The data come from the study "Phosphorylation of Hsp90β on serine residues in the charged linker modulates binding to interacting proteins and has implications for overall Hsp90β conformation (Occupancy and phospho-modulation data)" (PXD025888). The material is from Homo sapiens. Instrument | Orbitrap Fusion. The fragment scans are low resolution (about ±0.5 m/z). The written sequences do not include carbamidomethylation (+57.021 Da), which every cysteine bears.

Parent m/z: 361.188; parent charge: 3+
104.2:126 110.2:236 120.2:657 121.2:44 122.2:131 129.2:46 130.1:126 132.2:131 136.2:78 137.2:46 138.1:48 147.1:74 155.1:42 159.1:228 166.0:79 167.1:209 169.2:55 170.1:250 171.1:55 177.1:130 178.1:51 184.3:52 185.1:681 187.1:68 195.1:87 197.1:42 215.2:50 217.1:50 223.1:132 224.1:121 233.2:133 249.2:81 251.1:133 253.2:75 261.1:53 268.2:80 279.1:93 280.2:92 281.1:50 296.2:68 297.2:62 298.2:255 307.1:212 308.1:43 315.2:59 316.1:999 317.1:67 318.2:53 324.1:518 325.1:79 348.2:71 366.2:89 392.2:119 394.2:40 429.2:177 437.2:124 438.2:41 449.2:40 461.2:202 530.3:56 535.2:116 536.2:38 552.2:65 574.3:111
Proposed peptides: {"WHIDTIMR[Label:13C(6)15N(4)]": "secure, 99%"}
Modified residues: a heavy SILAC label on R8
Elemental formula: C42[13C]6H74N10[15N]4O12S
Monoisotopic mass: 1080.5414 Da
Matched intensity: 37%
Backbone bonds with an ion: 6 of 7
Organism: Homo sapiens
Labelled peaks: 185.1 = y1 | 316.1 = y2 | 429.2 = y3 | 530.3 = y4 | 324.1 = b2 | 437.2 = b3 | 552.2 = b4 | 449.2 = b7++ | 167.1 = y1-H2O | 296.2 = a2 | 159.1 = imm(W) | 438.2 = b3 isotope